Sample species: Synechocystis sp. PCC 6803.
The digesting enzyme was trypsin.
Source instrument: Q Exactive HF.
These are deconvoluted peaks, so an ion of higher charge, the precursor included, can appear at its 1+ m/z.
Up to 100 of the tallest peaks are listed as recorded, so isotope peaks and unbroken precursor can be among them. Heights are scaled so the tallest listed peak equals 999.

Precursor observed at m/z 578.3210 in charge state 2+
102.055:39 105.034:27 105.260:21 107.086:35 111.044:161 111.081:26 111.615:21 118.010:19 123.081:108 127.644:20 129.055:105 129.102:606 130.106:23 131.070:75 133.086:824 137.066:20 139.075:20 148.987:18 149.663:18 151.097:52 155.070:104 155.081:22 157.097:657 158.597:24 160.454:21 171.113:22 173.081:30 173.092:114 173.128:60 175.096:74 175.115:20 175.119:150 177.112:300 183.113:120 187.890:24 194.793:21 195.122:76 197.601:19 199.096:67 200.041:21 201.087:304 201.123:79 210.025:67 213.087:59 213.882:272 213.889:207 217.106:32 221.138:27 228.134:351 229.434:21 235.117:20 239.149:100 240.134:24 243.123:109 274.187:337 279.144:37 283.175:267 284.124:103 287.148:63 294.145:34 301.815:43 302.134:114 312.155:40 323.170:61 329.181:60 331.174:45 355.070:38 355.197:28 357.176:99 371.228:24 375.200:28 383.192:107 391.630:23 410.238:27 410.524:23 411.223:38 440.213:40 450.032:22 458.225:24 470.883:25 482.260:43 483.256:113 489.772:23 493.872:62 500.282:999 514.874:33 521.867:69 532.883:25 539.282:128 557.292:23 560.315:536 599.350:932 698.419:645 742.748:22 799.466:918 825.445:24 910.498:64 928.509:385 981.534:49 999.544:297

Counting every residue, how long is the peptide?
11 residues.

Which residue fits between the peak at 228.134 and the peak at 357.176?
A gap of 129.042 fits glutamate (E), residue mass 129.043.

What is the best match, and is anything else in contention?
GVAETVVPEVR, probability 0.99

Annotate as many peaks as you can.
{"175.119": "y1+", "274.187": "y2+", "500.282": "y4+", "599.350": "y5+", "698.419": "y6+", "799.466": "y7+", "928.509": "y8+", "999.544": "y9+", "157.097": "b2+", "228.134": "b3+", "357.176": "b4+", "458.225": "b5+", "557.292": "b6+", "483.256": "y4-NH3+", "910.498": "y8-H2O+", "440.213": "b5-H2O+", "539.282": "b6-H2O+", "129.102": "a2+", "329.181": "a4+", "171.113": "int. VA", "173.092": "int. AE-CO", "173.128": "int. TV-CO", "183.113": "int. TV-H2O", "201.087": "int. AE", "201.123": "int. TV", "284.124": "int. AET-H2O", "302.134": "int. AET", "102.055": "imm E", "130.106": "a2+ iso1"}

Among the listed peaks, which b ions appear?
b2, b3, b4, b5 and b6.

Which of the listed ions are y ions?
y1, y2, y4, y5, y6, y7, y8 and y9.

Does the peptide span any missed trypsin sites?
There are none.

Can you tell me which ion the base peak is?
The peak at m/z 500.282 is the ion y4+, which here means the last 4 residues (PEVR), charge 1+.